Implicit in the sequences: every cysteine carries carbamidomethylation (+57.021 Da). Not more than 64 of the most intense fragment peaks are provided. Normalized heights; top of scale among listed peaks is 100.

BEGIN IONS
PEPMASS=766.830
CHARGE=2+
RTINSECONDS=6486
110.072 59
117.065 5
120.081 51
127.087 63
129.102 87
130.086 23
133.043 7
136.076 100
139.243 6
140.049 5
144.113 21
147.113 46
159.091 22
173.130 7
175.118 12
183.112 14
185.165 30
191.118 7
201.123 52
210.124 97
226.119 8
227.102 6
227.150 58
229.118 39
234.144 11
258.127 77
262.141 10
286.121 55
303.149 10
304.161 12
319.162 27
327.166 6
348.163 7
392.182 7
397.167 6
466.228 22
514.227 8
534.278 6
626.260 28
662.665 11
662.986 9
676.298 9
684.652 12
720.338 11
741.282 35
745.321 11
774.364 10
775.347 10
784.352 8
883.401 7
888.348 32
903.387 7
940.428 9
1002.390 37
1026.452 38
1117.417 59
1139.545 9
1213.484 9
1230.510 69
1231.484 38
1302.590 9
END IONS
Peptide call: [+43.0058]-KMLDNFDCFGDK
How sure: very strong, 99%
Could also be: none close
PTMs: carbamylation on the N-terminus
Theoretical neutral mass: 1531.6436 Da
Intensity explained: 42%
Bonds covered: 10 of 11
Species: Homo sapiens
Precursor neutral mass: 1531.645 Da
Labelled peaks: 129.102 -> y1-18, 1230.510 -> y10, 1117.417 -> y9, 286.121 -> b2-17, 120.081 -> immonium F, 147.113 -> y1, 1002.390 -> y8, 741.282 -> y6, 888.348 -> y7, 626.260 -> y5, 319.162 -> y3, 130.086 -> y1-17, 466.228 -> y4, 144.113 -> a1, 303.149 -> b2, 775.347 -> b6-17, 262.141 -> y2, 774.364 -> b6-18, 1213.484 -> y10-17, 514.227 -> b4-17, 133.043 -> immonium C(cam)

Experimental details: The sample was taken from Homo sapiens. Allele-specific transcription factor binding at colorectal cancer risk SNPs was mapped by DNA pulldown of nuclear extracts from colorectal cancer cell lines with reference or alternate allele oligonucleotides, followed by quantitative proteomics. The design compares the two alleles of each SNP, with rs1800734 studied in most depth across three cell lines. Conditions of this sample: strain: LoVo. Proteins were digested with trypsin. Ions fragmented via HCD.